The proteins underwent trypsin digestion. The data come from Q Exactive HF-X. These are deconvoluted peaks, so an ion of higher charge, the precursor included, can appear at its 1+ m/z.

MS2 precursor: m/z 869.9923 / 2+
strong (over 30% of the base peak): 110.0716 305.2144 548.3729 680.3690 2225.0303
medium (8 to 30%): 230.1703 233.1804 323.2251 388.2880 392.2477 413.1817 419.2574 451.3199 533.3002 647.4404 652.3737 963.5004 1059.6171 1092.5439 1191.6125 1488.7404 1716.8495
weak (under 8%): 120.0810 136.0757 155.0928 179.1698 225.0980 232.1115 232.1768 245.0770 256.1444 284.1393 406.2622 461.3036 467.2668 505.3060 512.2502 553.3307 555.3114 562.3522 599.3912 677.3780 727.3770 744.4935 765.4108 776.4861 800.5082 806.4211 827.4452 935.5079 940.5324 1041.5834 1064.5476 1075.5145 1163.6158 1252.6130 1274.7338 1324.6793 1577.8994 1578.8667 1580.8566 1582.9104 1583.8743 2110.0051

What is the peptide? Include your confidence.
(tmtpro)-NNFPWEVPK(tmtpro) (99%)

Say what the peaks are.
120.0810: F immonium; 256.1444: internal PW-CO; 284.1393: internal PW; 305.2144: tag ion; 413.1817: internal PWE; 419.2574: b1; 451.3199: y1; 505.3060: a2; 512.2502: internal PWEV; 533.3002: b2; 548.3729: y2; 647.4404: y3; 652.3737: a3; 680.3690: b3; 776.4861: y4; 935.5079: a5; 963.5004: b5; 1059.6171: y6; 1064.5476: a6; 1075.5145: b6-NH3; 1092.5439: b6; 1163.6158: a7; 1191.6125: b7

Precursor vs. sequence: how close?
The calculated value is m/z 869.9922, and the resulting error is +0.1 ppm.

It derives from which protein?
S-adenosylmethionine synthase (MAT2A, A0A9F5IU35), residues 364 to 372.

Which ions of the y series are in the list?
y1, y2, y3, y4 and y6.